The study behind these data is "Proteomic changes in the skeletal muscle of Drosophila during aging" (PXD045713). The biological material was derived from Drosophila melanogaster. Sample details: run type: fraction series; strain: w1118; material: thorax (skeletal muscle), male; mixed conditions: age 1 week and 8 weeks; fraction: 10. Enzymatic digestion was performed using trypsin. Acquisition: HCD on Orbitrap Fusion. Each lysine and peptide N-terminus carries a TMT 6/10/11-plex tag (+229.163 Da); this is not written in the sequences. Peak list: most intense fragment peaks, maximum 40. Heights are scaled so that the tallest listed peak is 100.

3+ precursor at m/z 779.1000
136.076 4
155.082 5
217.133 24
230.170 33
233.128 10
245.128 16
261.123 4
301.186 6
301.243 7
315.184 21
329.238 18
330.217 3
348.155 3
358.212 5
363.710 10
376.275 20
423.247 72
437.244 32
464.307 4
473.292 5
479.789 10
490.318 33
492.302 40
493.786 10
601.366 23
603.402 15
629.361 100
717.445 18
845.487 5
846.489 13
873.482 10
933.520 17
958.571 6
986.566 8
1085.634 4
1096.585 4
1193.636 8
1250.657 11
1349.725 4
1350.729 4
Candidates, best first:
#1 VYHPFIVGPYSENLNK: 99%
Calculated monoisotopic mass: 2334.2778 Da | Intensity explained: 86% | Protein: Drosophila dodeca-satellite protein 1 (Dp1, Q9U982) | Residues: 250-265 | Order taken from the database: none
Ion assignments:
| m/z | ion |
|---|---|
| 136.076 | Imm-Y |
| 155.082 | internal-GP |
| 217.133 | internal-PF-CO |
| 230.170 | tag ion |
| 233.128 | internal-PY-CO |
| 245.128 | internal-PF |
| 261.123 | internal-PY |
| 301.243 | a1 |
| 315.184 | b3²⁺ |
| 329.238 | b1 |
| 348.155 | internal-PYS |
| 358.212 | internal-PFI |
| 363.710 | b4²⁺ |
| 376.275 | y1 |
| 437.244 | b5²⁺ |
| 464.307 | a2 |
| 473.292 | y2-NH3 |
| 490.318 | y2 |
| 492.302 | b2 |
| 493.786 | b6²⁺ |
| 601.366 | a3 |
| 603.402 | y3 |
| 629.361 | b3 |
| 717.445 | y4 |
| 845.487 | a5 |
| 846.489 | y5 |
| 873.482 | b5 |
| 933.520 | y6 |
| 958.571 | a6 |
| 986.566 | b6 |
| 1085.634 | b7 |
| 1096.585 | y7 |
| 1193.636 | y8 |
| 1250.657 | y9 |
| 1349.725 | y10 |
| 1350.729 | y10 13C |